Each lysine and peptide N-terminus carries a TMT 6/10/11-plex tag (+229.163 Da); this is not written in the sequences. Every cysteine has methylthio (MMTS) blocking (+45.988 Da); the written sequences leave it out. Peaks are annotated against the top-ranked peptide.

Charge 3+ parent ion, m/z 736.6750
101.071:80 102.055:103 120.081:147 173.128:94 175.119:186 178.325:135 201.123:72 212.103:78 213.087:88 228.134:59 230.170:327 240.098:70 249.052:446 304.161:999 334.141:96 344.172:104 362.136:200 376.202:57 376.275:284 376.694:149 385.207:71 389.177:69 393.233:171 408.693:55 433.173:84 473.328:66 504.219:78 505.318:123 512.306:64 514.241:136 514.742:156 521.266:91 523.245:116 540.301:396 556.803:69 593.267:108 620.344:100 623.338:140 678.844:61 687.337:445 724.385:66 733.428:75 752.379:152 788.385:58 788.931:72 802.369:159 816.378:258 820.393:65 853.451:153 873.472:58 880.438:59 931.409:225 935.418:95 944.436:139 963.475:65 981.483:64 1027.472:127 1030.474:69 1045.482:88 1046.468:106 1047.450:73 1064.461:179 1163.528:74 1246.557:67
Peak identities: 175.119 y1 +R; 304.161 y2 +E; 593.267 y4 +AW[Dioxidation]; 820.393 y6 +NL; 935.418 y7 +D; 1064.461 y8 +E; 1163.528 y9 +V; 393.233 b1 +Y; 540.301 b2 +F; 687.337 b3 +M[Oxidation]; 816.378 b4 +E; 944.436 b5 +Q; 1045.482 b6 +T; 504.219 y3-H2O; 1246.557 y10-H2O; 623.338 b3-CH4SO; 752.379 b4-CH4SO; 880.438 b5-CH4SO; 981.483 b6-CH4SO; 1027.472 b6-H2O; 512.306 a2; 788.385 a4; 173.128 internal-TV-CO; 201.123 internal-TV; 228.134 internal-NL; 101.071 Q immonium; 102.055 E immonium; 120.081 F immonium; 230.170 tag ion
Likeliest peptide: YFM[Oxidation]EQTVEDNLAW[Dioxidation]ER
ID confidence: 90%
Alternative assignments: none in contention
Mods: oxidation on M3 and dioxidation on W13 | Molecular formula: C94[13C]4H143N22[15N]O33S | Theoretical neutral mass: 2207.0044 Da | Intensity explained: 55% | Backbone bonds with an ion: 12 of 14 | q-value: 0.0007

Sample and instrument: The sample derives from Mus musculus. Sample conditions: strain: C57BL/6J; material: quadriceps muscle; extract: TiO2 phosphopeptide enrichment (acetyl-lysine flow-through); sex: female; mixed groups: young, aged, aged + Corylin, pooled reference. Enzyme used for proteolysis: trypsin. Acquisition was done on Orbitrap Fusion Lumos.